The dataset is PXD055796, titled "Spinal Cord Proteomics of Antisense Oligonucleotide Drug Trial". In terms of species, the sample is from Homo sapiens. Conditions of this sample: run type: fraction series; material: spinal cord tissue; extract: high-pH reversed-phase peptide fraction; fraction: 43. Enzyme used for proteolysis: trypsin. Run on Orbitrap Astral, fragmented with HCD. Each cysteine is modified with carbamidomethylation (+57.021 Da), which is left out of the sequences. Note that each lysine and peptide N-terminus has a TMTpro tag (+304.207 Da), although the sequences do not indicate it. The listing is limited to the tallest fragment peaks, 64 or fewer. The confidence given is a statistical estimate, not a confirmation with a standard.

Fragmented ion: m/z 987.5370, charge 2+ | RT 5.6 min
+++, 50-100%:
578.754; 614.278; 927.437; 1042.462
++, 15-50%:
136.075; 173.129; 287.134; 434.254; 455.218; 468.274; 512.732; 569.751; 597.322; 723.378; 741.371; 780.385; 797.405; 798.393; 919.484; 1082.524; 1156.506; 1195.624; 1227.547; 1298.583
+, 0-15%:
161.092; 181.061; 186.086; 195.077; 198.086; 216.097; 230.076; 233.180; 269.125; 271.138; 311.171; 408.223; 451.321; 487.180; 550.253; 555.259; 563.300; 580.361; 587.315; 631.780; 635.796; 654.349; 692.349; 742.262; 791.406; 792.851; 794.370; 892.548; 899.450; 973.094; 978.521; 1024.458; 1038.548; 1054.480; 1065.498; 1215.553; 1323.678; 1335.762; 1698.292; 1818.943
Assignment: EEEVQYIQAEK, confident
Modified residues: only the fixed ones | Molecular formula: C75[13C]14H142N16[15N]4O29 | Precursor error: -0.4 ppm | Matched intensity: 19% | Bonds covered: 10 of 10 | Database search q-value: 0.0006 | Source protein: Antiviral innate immune response receptor RIG-I (RIGI, O95786) | Organism: Homo sapiens | Observed mass: 1973.059 Da
Fragment ions: imm Y = 136.075; b1+ = 434.254; y1+ = 451.321; b2+ = 563.300; y2+ = 580.361; b3+ = 692.349; b4+ = 791.406; y5+ = 892.548; b5+ = 919.484; precursor-H2O++ = 978.521; b6-NH3+ = 1065.498; b6+ = 1082.524; b7+ = 1195.624; b8+ = 1323.678